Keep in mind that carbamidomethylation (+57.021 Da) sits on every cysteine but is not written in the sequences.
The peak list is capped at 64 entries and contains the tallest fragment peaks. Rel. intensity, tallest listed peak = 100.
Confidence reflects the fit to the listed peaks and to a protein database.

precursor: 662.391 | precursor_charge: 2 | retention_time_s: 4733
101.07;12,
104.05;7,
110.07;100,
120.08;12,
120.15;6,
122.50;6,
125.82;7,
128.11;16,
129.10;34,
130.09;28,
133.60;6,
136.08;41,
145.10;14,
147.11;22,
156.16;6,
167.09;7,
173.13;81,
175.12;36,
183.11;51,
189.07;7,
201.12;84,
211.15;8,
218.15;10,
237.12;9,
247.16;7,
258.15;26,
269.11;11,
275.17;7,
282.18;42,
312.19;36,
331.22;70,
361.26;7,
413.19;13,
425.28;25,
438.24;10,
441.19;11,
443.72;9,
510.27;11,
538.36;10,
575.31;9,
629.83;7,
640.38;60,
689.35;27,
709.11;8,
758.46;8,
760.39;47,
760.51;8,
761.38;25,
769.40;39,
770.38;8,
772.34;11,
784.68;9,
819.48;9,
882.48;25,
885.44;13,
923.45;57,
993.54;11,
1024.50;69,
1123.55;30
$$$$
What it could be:
1) TPLIISGPVDRR [highly likely, 90%]
Monoisotopic mass: 1322.7670 Da; Share of listed intensity explained: 17%; Backbone bonds with an ion: 5 of 11; Species: Helicobacter pylori; Measured neutral mass: 1322.767 Da; Order taken from the database: T1-L3, S6-D10
Fragment assignments: 175.12 y1, 312.19 b3, 331.22 y2, 425.28 b4, 538.36 b5, 769.40 y7-17, 882.48 y8-17

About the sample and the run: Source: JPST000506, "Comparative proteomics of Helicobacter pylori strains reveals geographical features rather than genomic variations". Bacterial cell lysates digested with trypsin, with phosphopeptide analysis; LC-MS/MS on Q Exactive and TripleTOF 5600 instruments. Recorded for this sample: organism: Helicobacter pylori. Enzyme: trypsin.